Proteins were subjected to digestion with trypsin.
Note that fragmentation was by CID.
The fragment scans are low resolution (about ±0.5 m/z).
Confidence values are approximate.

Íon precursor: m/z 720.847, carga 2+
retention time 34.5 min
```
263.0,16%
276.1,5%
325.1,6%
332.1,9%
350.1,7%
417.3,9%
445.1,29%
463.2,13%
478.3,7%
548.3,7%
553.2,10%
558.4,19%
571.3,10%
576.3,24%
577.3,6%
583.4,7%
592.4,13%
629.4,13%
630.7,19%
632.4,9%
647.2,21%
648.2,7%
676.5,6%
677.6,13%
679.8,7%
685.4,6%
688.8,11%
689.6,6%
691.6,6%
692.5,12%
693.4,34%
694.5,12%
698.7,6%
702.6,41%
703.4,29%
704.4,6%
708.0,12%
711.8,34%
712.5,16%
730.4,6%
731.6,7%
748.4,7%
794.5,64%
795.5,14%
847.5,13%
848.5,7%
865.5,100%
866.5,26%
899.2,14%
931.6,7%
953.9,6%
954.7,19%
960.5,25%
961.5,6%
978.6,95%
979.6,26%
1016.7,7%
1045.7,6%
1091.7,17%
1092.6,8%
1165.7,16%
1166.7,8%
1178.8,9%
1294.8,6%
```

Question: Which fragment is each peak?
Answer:
478.3 → y4
592.4 → y5
693.4 → y6
794.5 → y7
865.5 → y8
978.6 → y9
1091.7 → y10
1178.8 → y11
263.0 → b2
350.1 → b3
463.2 → b4
576.3 → b5
748.4 → b7
1294.8 → b12
676.5 → y6-NH3
847.5 → y8-H2O
960.5 → y9-H2O
332.1 → b3-H2O
558.4 → b5-H2O
629.4 → b6-H2O
730.4 → b7-H2O
548.3 → a5
647.2 → b6 or y12++
711.8 → precursor-H2O++
577.3 → b5 13C
694.5 → y6 13C
795.5 → y7 13C
866.5 → y8 13C
979.6 → y9 13C
1092.6 → y10 13C

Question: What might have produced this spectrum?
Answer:
1) M[+15.9949]DSILATTNTETK | near certain, 99%

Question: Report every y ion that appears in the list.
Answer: y4, y5, y6, y7, y8, y9, y10 and y11.

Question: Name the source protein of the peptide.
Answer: TraX protein (SAMN02745229_00449, A0A1M5SZR5, Butyrivibrio fibrisolvens), residues 1 to 13.

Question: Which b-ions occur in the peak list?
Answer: b2, b3, b4, b5, b7 and b12.

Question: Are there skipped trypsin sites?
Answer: No, none.